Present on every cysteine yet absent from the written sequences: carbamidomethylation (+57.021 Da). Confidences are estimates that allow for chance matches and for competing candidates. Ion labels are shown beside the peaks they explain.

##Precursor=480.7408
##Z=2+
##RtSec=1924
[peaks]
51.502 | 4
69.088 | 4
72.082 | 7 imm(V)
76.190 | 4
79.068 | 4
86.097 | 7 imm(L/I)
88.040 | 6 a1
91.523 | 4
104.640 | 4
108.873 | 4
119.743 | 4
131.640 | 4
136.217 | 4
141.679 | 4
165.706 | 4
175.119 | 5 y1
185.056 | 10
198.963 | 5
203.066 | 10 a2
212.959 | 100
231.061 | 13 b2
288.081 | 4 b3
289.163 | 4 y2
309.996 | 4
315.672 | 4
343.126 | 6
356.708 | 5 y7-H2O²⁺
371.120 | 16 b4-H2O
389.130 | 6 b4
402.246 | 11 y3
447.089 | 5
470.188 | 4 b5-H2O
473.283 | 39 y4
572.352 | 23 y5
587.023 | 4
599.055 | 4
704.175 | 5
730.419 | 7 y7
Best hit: DDGTVAINR (very strong, 99%)
Cleavages seen: 7 of 8
Protein: Glutamate dehydrogenase (CNAG_01577, J9VTK1)
Protein positions: 54-62
Protein's organism: Cryptococcus neoformans
Observed mass: 959.467 Da
Residues whose order the peaks leave open: none

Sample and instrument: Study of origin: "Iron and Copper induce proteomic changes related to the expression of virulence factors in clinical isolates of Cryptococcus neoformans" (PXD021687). The sample is from Cryptococcus neoformans VNI. The study asks how combined iron and copper exposure changes the cytoplasmic proteome of two clinical isolates of Cryptococcus neoformans var. grubii VNI with high and low pathogenicity. Each isolate was grown in minimal medium with or without 50 µM iron plus 500 µM copper, in four biological replicates, and the conditions were compared by label-free quantitative proteomics. Conditions of this sample: strain: clinical isolate 2807 (VNI); material: cytoplasmic protein extract of yeast cells; medium: minimal medium. Cleaved with trypsin. Acquired on Q Exactive HF.